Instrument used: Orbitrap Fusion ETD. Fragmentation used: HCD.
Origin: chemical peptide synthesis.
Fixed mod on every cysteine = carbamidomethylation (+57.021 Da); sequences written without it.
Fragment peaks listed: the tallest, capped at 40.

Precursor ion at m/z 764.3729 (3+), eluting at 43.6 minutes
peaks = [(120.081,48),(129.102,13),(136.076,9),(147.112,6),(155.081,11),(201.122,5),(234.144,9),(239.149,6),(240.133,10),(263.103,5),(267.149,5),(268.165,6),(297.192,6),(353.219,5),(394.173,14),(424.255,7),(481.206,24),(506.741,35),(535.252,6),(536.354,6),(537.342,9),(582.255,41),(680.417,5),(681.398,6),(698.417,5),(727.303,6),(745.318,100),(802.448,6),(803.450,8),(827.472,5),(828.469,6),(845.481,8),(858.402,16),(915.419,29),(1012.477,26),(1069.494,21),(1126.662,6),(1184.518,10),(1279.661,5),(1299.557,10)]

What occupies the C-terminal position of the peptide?
Lysine (K)

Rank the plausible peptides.
1) QKLALGSFFDDGPGIYTSCSK - 99%

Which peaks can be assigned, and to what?
b2-H2O++ = 120.081 | y1-H2O+ = 129.102 | imm Y = 136.076 | y1+ = 147.112 | internal GP = 155.081 | y2+ = 234.144 | b2-H2O+ = 239.149 | b2-NH3+ = 240.133 | internal FD = 263.103 | internal PGI = 268.165 | b6-H2O++ = 297.192 | b3-NH3+ = 353.219 | y3+ = 394.173 | b4-NH3+ = 424.255 | y4+ = 481.206 | y9++ = 506.741 | y10++ = 535.252 | b5-H2O+ = 536.354 | b5-NH3+ = 537.342 | y5+ = 582.255 | b7-H2O+ = 680.417 | b7-NH3+ = 681.398 | b7+ = 698.417 | y6-H2O+ = 727.303 | y6+ = 745.318 | b8-H2O+ = 827.472 | b8-NH3+ = 828.469 | b8+ = 845.481 | y7+ = 858.402 | y8+ = 915.419 | y9+ = 1012.477 | y10+ = 1069.494 | y11+ = 1184.518 | y12+ = 1299.557